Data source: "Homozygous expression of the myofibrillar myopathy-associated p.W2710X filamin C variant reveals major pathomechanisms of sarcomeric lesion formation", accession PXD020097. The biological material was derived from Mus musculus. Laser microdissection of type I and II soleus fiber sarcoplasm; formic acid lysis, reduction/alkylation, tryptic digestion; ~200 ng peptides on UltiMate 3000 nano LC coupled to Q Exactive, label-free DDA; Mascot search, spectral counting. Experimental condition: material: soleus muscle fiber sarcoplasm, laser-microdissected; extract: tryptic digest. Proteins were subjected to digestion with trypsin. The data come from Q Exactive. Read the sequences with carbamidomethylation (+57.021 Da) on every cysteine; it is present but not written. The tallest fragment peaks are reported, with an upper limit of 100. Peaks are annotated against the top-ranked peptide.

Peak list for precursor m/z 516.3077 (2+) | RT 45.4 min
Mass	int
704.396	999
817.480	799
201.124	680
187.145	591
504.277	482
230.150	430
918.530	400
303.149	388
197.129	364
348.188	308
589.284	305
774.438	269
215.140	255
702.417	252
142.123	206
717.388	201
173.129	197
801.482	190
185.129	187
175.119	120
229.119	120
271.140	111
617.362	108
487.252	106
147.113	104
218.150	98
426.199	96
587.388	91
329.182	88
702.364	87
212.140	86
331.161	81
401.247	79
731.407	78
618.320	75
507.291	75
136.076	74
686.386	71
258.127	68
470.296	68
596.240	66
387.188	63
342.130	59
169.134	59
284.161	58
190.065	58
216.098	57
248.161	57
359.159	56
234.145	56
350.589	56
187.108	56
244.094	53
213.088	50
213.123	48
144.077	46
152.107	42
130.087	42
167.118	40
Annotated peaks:
y1 +K 147.113
y2 +S 234.145
y3 +N 348.188
y4 +K[Formyl] 504.277
y5 +I 617.362
y6 +S 704.396
y7 +L 817.480
y8 +T 918.530
b2 +IT 215.140
y1-NH3 130.087
y3-NH3 331.161
y4-NH3 487.252
y6-H2O 686.386
b2-H2O 197.129
a2 187.145
int LS-CO 173.129
int LS 201.124
int K[Formyl]N 271.140
int LSIK[Formyl] 470.296
Candidates: {"ITLSIK[Formyl]NSK": 0.90}
Modified residues: formylation on K6 | Formula: C45H82N12O15 | Monoisotopic mass: 1030.6023 Da | Precursor error: -1.4 ppm | Explained intensity: 56% | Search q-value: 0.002 | Species: Mus musculus | Order not fixed by the main ion series: none